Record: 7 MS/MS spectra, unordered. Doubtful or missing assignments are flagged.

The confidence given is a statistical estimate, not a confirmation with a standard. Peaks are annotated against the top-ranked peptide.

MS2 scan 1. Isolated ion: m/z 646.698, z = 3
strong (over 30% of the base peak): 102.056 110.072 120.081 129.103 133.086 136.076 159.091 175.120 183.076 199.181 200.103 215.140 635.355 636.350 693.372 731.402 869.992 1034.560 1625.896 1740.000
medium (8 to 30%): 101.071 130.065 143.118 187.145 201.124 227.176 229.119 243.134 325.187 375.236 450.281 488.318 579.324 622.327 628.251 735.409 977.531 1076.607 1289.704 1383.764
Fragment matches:
175.120 y1
450.281 y3
636.350 y5
735.409 y6
977.531 y8
1076.607 y9
1383.764 y11
1625.896 y13
869.992 y14(2+)
200.103 b2
183.076 b2-NH3
101.071 imm. Q
102.056 imm. E
110.072 imm. H
120.081 imm. F
Sequence: AQLLEH[Carbamidomethyl]LVELVADKFR
Chance of being right: 0.70

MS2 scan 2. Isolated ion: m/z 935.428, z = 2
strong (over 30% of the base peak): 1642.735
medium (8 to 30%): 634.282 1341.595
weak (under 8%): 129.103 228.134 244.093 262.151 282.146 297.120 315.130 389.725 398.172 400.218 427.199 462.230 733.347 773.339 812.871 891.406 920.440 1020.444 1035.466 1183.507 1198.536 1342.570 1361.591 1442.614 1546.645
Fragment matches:
262.151 y2
920.440 y9
1035.466 y10
1198.536 y11
1361.591 y12
773.339 y14(2+)
1642.735 y15
228.134 b2
812.871 y15-H2O(2+)
282.146 int(PPS)
Sequence: INPPSYYDSESNIAGSR
Chance of being right: 0.90
Bonds covered: 7 of 16
Peptide ends: one end was not made by the enzyme
Residues whose order the peaks leave open: I1-N2, P4-S5, S9-G15, S16-R17

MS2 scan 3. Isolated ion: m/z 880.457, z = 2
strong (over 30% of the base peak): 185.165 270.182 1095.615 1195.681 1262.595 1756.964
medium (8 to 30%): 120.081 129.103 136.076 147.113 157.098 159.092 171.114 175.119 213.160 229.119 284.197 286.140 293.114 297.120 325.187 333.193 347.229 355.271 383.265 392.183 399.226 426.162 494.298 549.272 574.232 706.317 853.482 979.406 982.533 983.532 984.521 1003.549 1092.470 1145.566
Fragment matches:
175.119 y1
159.092 imm. W
Sequence: WVGGVELEMIAIATGGR with an M+1 precursor
Chance of being right: 0.40
Runners-up: KVASNNVLQRSC[Carbamidomethyl]LDR 0.20
The fragments do not clearly separate these candidates.

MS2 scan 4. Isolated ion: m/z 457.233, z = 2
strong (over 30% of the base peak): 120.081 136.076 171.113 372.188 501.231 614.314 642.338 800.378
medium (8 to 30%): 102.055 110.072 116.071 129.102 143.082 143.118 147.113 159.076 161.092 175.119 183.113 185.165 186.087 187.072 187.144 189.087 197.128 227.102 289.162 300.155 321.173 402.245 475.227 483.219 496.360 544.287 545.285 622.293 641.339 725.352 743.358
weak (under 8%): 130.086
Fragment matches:
147.113 y1
372.188 y4
501.231 y5
614.314 y6
743.358 y7
800.378 y8
171.113 b2
300.155 b3
129.102 y1-H2O
130.086 y1-NH3
483.219 y5-H2O
725.352 y7-H2O
143.118 a2
159.076 int(GE-CO)
187.072 int(GE)
102.055 imm. E
Sequence: LGELEGN[Ammonia-loss]AK
Chance of being right: 0.70

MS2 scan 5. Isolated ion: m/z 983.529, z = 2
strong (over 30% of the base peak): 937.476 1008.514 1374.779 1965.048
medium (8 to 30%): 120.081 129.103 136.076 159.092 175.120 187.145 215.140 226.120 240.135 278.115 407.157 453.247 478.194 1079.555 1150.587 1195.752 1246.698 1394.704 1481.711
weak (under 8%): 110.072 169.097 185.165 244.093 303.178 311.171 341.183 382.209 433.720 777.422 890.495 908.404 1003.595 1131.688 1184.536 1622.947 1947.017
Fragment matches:
175.120 y1
777.422 y6
890.495 y7
1003.595 y8
1131.688 y9
1246.698 y10
1374.779 y12
278.115 b2
407.157 b3
478.194 b4
1965.048 p
244.093 int(GAD)
120.081 imm. F
136.076 imm. Y
Sequence: YNEALGADKLINVFLER with an M+1 precursor
Chance of being right: 0.99
Bonds covered: 10 of 16
Residues whose order the peaks leave open: Y1-N2, G6-A7, N12-E16

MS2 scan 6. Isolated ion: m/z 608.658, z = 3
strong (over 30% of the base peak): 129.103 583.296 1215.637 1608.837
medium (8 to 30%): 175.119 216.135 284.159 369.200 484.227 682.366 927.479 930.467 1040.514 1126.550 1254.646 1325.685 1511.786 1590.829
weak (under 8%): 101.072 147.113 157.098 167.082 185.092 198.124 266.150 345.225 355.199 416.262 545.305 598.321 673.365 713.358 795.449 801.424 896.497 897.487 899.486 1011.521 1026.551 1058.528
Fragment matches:
175.119 y1
369.200 y3
484.227 y4
583.296 y5
682.366 y6
795.449 y7
896.497 y8
1011.521 y9
1126.550 y10
1254.646 y11
1325.685 y12
1511.786 y14
1608.837 y15
216.135 b2
157.098 b3(2+)
1590.829 y15-H2O
198.124 b2-H2O
167.082 int(PS-H2O)
185.092 int(PS)
266.150 int(PSV-H2O)
284.159 int(PSV)
355.199 int(PSVA)
598.321 int(PSVAKD)
Sequence: SKPSVAKDDTLVVN[Deamidated]GHR
Chance of being right: 0.99
Bonds covered: 13 of 16
Residues whose order the peaks leave open: S1-K2, S4-V5, G15-H16

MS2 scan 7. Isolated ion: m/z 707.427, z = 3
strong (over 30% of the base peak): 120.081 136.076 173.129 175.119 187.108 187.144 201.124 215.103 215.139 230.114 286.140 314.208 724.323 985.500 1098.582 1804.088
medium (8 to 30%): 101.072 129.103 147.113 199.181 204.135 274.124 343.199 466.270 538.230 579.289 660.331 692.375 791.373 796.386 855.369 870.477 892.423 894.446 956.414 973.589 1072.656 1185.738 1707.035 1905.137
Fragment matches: no assignments
Sequence: no peptide assigned

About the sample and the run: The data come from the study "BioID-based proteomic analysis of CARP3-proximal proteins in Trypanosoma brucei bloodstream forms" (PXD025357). Taxon: Trypanosoma brucei. The proteins underwent trypsin digestion. Spectra from Q Exactive. These are deconvoluted peaks, so an ion of higher charge, the precursor included, can appear at its 1+ m/z.